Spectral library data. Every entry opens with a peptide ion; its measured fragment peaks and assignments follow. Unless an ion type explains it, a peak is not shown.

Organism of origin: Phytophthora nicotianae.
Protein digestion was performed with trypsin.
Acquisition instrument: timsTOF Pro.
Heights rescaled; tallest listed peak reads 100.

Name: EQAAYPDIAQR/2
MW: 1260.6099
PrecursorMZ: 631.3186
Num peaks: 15
240.098 2 b2-18
258.110 3 b2
311.138 11 b3-18
329.143 2 b3
350.198 2 y6^2
382.175 10 b4-18
400.186 8 b4
535.252 3 a5
545.243 9 b5-18
563.256 7 b5
602.332 3 y5
699.382 100 y6
862.446 49 y7
933.484 26 y8
1004.520 35 y9
Conf.: confident, 99%